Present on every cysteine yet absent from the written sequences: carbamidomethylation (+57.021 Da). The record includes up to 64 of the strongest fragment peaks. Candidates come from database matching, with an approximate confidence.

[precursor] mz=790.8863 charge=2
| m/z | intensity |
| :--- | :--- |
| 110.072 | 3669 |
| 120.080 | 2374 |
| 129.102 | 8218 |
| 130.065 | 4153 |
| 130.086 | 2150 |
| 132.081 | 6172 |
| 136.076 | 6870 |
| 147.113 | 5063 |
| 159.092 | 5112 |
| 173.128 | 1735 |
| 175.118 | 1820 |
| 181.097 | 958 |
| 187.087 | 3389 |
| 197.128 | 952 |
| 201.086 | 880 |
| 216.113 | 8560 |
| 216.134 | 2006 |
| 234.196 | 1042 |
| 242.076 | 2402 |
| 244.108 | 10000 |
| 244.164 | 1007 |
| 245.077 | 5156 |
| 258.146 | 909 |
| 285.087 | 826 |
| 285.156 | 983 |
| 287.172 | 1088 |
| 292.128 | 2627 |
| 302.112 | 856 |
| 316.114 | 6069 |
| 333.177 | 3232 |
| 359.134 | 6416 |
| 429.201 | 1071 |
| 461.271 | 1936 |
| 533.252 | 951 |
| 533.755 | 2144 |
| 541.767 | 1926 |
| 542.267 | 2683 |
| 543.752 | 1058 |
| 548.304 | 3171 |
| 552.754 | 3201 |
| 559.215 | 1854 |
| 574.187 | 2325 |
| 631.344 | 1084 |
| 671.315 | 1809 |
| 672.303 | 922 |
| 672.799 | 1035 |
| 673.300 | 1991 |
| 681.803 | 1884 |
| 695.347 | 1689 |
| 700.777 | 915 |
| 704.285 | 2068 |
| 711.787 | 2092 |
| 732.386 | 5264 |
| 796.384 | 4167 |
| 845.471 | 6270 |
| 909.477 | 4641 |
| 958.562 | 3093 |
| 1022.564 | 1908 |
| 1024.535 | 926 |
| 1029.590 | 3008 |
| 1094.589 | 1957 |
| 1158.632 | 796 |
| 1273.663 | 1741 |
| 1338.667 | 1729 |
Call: GWDEALLTM(ox)SKGEK
Certainty: firm, 99%
Theoretical neutral mass: 1579.7552 Da | Mass error: +1.8 ppm | Matched intensity: 55% | Cleavages seen: 10 of 13 | Protein match: Peptidyl-prolyl cis-trans isomerase FKBP3 (FKBP3, Q00688) | Location: 174-187 | Species: Homo sapiens | Observed mass: 1579.758 Da
Fragment assignments:
- 244.108: b2
- 216.113: a2
- 129.102: y1-18
- 359.134: b3
- 845.471: y8-64
- 316.114: DEA internal
- 732.386: y7-64
- 159.092: imm W
- 147.113: y1
- 909.477: y8
- 796.384: y7
- 333.177: y3
- 548.304: y5
- 958.562: y9-64
- 1029.590: y10-64
- 130.086: y1-17
- 461.271: y4
- 1022.564: y9
- 559.215: b5
- 1273.663: y12-64
- 695.347: y6
- 631.344: y6-64
- 429.201: DEAL internal
- 672.303: b6
- 258.146: y2-18
- 1158.632: y11-64

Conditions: The sample originates from Homo sapiens. Sample details: material: lung tissue; clinical group: lung squamous cell carcinoma tumor; method: label-free LC-MS/MS, Q Exactive, basic reversed-phase fractionation; fraction: bRPLC fraction 10. The peptides come from proteins digested with trypsin. MS/MS fragmentation: HCD.